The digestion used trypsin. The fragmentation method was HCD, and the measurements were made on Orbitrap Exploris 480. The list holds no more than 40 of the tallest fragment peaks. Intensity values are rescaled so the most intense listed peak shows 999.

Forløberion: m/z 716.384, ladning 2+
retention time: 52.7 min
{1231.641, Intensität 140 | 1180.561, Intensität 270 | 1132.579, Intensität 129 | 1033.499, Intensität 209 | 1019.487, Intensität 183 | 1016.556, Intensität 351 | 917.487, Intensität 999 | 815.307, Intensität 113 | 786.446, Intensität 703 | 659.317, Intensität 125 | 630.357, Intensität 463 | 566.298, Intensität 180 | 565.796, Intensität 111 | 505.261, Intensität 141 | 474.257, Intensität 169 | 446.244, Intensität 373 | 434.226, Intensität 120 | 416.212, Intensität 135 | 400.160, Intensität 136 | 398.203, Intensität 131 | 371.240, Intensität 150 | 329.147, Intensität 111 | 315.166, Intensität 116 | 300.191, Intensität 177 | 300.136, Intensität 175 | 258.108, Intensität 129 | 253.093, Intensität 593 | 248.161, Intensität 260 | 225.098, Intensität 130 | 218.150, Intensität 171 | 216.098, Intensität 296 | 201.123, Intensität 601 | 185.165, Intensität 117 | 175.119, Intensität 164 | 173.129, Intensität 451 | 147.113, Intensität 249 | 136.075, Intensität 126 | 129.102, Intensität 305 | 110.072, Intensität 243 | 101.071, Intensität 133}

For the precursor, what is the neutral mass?
In daltons, 1430.753, from (m/z − 1.00728) × 2.

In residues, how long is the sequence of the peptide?
Length: 14 residues.

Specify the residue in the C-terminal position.
R (arginine).

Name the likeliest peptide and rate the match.
1) SLSQVMGVSATPVR (prob. 0.99)

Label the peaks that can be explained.
101.071 → immonium Q
173.129 → a2
175.119 → y1
201.123 → b2
216.098 → int. SQ
315.166 → int. SQV
371.240 → y3
398.203 → b4-18
416.212 → b4
630.357 → y6
786.446 → y8
917.487 → y9
1016.556 → y10
1231.641 → y12
Likely co-fragmented peptide: DHFDNWLAADTK, charge 2, m/z 716.83; its peaks: y1 147.113, y2 248.161, b2 253.093, b3 400.160, y4 434.226, y5 505.261, b6 815.307, y9 1033.499, y10 1180.561